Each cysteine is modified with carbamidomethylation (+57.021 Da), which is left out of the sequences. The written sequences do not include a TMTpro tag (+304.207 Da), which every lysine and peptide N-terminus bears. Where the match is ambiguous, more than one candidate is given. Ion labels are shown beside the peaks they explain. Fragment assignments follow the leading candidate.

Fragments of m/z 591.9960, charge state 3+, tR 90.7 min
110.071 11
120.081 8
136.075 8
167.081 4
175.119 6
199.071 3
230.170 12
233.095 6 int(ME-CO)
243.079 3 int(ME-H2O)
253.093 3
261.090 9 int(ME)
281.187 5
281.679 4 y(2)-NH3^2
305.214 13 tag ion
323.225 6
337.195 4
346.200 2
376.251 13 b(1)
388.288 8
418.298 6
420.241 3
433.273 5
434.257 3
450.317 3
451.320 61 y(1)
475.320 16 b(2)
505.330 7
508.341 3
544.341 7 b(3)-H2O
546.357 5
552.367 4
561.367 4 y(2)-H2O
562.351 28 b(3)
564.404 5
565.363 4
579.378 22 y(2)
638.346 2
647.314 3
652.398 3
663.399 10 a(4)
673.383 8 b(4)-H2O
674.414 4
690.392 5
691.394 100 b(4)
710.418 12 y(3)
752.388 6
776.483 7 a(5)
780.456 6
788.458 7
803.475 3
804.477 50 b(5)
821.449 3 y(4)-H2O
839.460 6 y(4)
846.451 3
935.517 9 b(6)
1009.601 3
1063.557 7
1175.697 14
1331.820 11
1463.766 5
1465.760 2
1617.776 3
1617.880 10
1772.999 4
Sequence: AVSEIMEMQK
Estimated confidence: high
Runners-up: none in contention
Mods: only the fixed ones | Theoretical neutral mass: 1772.9662 Da | Precursor error: -0.0 ppm | Cleavages seen: 9 of 9 | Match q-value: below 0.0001 | Protein: Inhibitor of nuclear factor kappa-B kinase-interacting protein (Ikbip, Q9DBZ1) | Location: 311-320 | Protein's organism: Mus musculus

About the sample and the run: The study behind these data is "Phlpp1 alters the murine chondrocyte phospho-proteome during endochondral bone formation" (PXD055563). Sample origin: Mus musculus. The protease here was trypsin. These spectra were measured on Orbitrap Fusion Lumos.